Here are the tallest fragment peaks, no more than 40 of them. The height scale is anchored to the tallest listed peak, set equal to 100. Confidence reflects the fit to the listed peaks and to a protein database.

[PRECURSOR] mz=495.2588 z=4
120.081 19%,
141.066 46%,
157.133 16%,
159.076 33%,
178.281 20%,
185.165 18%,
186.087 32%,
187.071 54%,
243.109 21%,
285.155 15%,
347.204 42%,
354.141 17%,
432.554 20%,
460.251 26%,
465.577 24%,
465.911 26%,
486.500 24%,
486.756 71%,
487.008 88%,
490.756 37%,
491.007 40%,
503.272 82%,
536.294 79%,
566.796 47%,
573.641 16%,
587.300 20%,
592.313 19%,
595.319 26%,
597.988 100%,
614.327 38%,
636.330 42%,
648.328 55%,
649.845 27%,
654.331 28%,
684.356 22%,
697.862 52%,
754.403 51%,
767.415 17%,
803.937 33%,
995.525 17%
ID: ADGQVLVYHDIIGHGVER
Certainty: near certain, 99%
Other candidates: none in contention
Modifications: none; Mass error: -0.4 ppm; Matched intensity: 64%; Bonds covered: 11 of 17; Protein: 3-methyl-2-oxobutanoate hydroxymethyltransferase (panB, P52996); Location: 208-225; Protein's organism: Bacillus subtilis; Measured neutral mass: 1977.006 Da
Fragment ions:
120.081 19% (?),
141.066 46% (?),
157.133 16% (?),
159.076 33% (a2),
178.281 20% (?),
185.165 18% (?),
186.087 32% (int(GQ)),
187.071 54% (b2),
243.109 21% (?),
285.155 15% (int(GQV)),
347.204 42% (?),
354.141 17% (b4-H2O),
432.554 20% (y11^3+),
460.251 26% (y4),
465.577 24% (y12^3+),
465.911 26% (y12^3+ isotope),
486.500 24% (?),
486.756 71% (?),
487.008 88% (?),
490.756 37% (precursor-H2O^4+),
491.007 40% (precursor-NH3^4+),
503.272 82% (y13^3+),
536.294 79% (y14^3+),
566.796 47% (y10^2+),
573.641 16% (?),
587.300 20% (?),
592.313 19% (?),
595.319 26% (?),
597.988 100% (y16^3+),
614.327 38% (?),
636.330 42% (y17^3+),
648.328 55% (y11^2+),
649.845 27% (?),
654.331 28% (y6),
684.356 22% (?),
697.862 52% (y12^2+),
754.403 51% (y13^2+),
767.415 17% (y7),
803.937 33% (y14^2+),
995.525 17% (y9)

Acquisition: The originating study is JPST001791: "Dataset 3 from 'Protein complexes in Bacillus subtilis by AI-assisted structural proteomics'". Organism: Bacillus subtilis subsp. subtilis str. 168. Sample details: strain: 168; material: cells, soluble proteome; treatment: in-cell crosslinking with DSSO; extract: crosslinked peptides enriched by cation exchange and size exclusion chromatography. Proteins were cut into peptides with trypsin. Instrument: Orbitrap Fusion Lumos.